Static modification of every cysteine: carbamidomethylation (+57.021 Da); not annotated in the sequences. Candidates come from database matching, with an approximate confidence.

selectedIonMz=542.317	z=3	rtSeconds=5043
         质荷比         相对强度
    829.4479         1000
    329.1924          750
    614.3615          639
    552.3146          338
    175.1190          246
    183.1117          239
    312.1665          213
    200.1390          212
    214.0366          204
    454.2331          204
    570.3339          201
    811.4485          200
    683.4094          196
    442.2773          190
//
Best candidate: QVSGVVLLGSAATLGPR (probable)
Molecular formula: C71H125N21O22
Theoretical neutral mass: 1623.9308 Da
Backbone bonds with an ion: 6 of 16
Precursor neutral mass: 1623.929 Da
Stretches of unproven order: Q1-L7, G9-A11, A12-T13, G15-P16
Fragment assignments: y1 at 175.1190; a2 at 200.1390; y3-NH3 at 312.1665; y3 at 329.1924; y4 at 442.2773; b5-NH3 at 454.2331; b6-H2O at 552.3146; y6 at 614.3615; b7 at 683.4094; y9-H2O at 811.4485; y9 at 829.4479

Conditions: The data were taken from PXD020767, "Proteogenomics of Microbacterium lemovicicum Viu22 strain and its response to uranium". Sampled organism(s): Microbacterium sp. LEw-1055. Digestion of the proteins employed trypsin. Mass spectrometer used: Q Exactive HF.